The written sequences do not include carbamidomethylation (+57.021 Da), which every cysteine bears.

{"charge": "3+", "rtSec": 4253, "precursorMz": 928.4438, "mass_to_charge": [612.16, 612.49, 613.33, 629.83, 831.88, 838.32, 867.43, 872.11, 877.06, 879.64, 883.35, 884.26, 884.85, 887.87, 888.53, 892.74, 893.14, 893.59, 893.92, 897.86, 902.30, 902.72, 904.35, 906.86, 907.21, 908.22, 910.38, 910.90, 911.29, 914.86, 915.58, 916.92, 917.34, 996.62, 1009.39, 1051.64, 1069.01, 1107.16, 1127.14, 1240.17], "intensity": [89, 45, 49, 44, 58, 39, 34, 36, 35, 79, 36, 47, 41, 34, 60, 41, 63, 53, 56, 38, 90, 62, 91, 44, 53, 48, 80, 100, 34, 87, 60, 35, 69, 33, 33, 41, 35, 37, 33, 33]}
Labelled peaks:
612.49  y6
831.88  y14++
888.53  y15++ +L
879.64  b8
884.85  b15++
Top candidate: LFDLSSDTELPEQEYYLQPGEPGR 60%

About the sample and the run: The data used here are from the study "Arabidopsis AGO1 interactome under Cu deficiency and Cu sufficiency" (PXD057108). Taxonomy: Arabidopsis thaliana. Sample conditions: strain: Col-0; material: seedlings; time: 12 days growth; extract: Strep-Tactin affinity purification of TST-AGO1 complexes. The digest was prepared with trypsin. Fragment spectra were generated by CID and measured on Orbitrap Fusion. Fragments were measured at unit resolution, so match them within 0.5 m/z.